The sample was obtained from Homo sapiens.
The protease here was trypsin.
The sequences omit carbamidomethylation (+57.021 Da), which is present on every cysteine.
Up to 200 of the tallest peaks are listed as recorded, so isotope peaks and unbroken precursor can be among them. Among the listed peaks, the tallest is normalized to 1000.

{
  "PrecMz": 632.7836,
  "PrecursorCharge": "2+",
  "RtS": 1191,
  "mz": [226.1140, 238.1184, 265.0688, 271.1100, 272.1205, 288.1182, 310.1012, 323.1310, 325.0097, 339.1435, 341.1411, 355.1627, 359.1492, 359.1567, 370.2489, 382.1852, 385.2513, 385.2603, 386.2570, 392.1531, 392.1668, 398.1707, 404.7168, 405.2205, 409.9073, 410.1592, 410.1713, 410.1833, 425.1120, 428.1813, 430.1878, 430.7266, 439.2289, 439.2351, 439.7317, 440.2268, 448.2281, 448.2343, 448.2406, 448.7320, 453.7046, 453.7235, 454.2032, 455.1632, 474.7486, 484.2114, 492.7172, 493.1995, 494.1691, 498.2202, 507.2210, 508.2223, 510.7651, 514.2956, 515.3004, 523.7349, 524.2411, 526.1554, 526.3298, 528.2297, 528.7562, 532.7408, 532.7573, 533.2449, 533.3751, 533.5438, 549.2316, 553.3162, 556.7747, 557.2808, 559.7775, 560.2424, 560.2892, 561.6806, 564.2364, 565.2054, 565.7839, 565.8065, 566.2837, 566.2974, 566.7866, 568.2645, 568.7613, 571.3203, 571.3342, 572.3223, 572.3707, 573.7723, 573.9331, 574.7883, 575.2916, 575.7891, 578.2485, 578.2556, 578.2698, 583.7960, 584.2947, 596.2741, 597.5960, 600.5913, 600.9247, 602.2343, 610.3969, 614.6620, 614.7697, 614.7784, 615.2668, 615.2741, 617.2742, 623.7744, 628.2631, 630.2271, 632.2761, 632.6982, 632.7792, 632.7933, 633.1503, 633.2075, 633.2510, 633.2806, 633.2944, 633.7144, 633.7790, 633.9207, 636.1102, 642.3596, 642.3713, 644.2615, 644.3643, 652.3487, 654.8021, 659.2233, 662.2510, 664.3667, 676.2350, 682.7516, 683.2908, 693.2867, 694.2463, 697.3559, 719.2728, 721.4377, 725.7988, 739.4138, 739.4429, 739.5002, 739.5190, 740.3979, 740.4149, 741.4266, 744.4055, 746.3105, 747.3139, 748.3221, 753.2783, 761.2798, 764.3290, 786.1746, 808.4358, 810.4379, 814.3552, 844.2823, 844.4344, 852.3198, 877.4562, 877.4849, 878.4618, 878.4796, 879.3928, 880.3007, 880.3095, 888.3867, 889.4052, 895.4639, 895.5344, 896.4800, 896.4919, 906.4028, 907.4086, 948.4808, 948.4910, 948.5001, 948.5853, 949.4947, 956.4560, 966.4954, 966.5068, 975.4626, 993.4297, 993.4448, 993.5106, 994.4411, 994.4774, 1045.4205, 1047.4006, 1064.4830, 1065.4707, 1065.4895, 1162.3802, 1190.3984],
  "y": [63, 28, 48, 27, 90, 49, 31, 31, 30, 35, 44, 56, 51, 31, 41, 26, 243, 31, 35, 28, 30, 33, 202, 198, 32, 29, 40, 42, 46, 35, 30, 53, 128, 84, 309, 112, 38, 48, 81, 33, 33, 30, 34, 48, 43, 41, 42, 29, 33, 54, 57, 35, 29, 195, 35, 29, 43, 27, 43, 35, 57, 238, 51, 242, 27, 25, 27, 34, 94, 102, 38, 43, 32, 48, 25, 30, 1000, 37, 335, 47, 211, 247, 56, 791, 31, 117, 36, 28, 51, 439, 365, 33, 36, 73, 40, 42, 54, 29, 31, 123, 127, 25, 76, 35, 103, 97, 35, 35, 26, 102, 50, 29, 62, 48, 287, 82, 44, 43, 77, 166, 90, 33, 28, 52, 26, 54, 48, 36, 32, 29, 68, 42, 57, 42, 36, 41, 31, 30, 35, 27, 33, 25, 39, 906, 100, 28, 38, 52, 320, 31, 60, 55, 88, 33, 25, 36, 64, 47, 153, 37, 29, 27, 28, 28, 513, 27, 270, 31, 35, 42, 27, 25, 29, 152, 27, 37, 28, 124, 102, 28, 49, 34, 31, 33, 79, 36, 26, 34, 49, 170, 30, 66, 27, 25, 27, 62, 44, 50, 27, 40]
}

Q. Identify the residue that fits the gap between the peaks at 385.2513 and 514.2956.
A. Gap: 129.0443 | Match: glutamate (E) | Residue mass: 129.0426

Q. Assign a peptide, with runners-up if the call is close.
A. EAASS[+79.9663]PAGEPLR 99%

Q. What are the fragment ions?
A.
b3	272.1205
b4-H2O	341.1411
internal PAGE	355.1627
b4	359.1492
y3	385.2513
y3 iso1	386.2570
y8-H3PO4 2+	404.7168
y8-H3PO4 2+ iso1	405.2205
b5-H3PO4	428.1813
y9-H3PO4 2+	448.2343
y9-H3PO4 2+ iso1	448.7320
y8 2+	453.7046
y8 2+ iso1	454.2032
y4	514.2956
y4 iso1	515.3004
y10-H2O 2+	523.7349
b5	526.1554
y10 2+	532.7408
y10 2+ iso1	533.2449
y5-H2O	553.3162
y11 2+	568.2645
y11 2+ iso1	568.7613
y5	571.3203
y5 iso1	572.3223
prec-H3PO4 2+	583.7960
prec-H3PO4 2+ iso1	584.2947
b7-H3PO4	596.2741
prec-H2O 2+	623.7744
prec 2+	632.7792
y6	642.3596
b7-H2O	676.2350
b7	694.2463
y7	739.4138
y8-H3PO4	808.4358
b10-H3PO4	879.3928
b9	880.3007
y8-H2O	888.3867
y9-H3PO4	895.4639
y8	906.4028
y8 iso1	907.4086
y10-H3PO4	966.4954
y9	993.4448
y9 iso1	994.4411
y10	1064.4830
y10 iso1	1065.4895

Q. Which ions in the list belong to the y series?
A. y3, y4, y5, y6, y7, y8, y9, y10 and y11.

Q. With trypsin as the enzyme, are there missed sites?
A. The peptide contains none.

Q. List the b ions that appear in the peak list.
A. b3, b4, b5, b7 and b9.

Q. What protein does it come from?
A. NAD-dependent protein deacetylase sirtuin-1 (SIRT1, Q96EB6), residues 23 to 34.